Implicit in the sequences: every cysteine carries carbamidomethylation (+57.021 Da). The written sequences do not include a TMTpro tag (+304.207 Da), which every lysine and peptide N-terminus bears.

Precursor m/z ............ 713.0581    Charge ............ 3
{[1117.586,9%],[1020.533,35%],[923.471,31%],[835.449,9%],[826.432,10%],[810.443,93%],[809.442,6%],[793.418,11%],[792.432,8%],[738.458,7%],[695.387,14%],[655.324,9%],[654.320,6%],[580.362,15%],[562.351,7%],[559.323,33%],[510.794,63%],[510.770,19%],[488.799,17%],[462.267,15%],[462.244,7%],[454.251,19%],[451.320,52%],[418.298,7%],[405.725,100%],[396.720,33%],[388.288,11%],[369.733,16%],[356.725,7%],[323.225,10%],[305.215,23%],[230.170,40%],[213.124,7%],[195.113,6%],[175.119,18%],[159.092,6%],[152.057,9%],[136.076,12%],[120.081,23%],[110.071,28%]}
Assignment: RSFDIPPPPMDEK
Probability: 99%
Formula: C84[13C]14H155N19[15N]4O27S | Theoretical neutral mass: 2136.1535 Da | Explained intensity: 68% | Backbone bonds with an ion: 9 of 12 | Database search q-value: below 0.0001 | Protein: Phosphoglycerate mutase 2 (PGAM2, P15259) | Taxon: Homo sapiens | Residues the ladder does not order: R1-D4
Ions assigned:
{[1117.586,9%] (y7),[1020.533,35%] (y6),[923.471,31%] (?),[835.449,9%] (?),[826.432,10%] (y4),[810.443,93%] (b4),[809.442,6%] (?),[793.418,11%] (b4-NH3),[792.432,8%] (b4-H2O),[738.458,7%] (?),[695.387,14%] (y3),[655.324,9%] (?),[654.320,6%] (?),[580.362,15%] (y2),[562.351,7%] (y2-H2O),[559.323,33%] (b7 2+),[510.794,63%] (b6 2+),[510.770,19%] (y6 2+),[488.799,17%] (?),[462.267,15%] (b5 2+),[462.244,7%] (y5 2+),[454.251,19%] (?),[451.320,52%] (y1),[418.298,7%] (?),[405.725,100%] (b4 2+),[396.720,33%] (b4-H2O 2+),[388.288,11%] (?),[369.733,16%] (?),[356.725,7%] (?),[323.225,10%] (?),[305.215,23%] (tag ion),[230.170,40%] (?),[213.124,7%] (?),[195.113,6%] (int PP),[175.119,18%] (?),[159.092,6%] (?),[152.057,9%] (?),[136.076,12%] (?),[120.081,23%] (imm(F)),[110.071,28%] (?)}

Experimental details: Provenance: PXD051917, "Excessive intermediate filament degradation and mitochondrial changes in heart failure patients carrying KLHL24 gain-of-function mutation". Species: Homo sapiens. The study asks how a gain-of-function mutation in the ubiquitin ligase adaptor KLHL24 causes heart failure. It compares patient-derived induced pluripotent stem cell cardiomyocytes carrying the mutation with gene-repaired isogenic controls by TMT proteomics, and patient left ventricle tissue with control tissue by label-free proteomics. Protease used: trypsin. Instrument and fragmentation method: Orbitrap Exploris 480, HCD.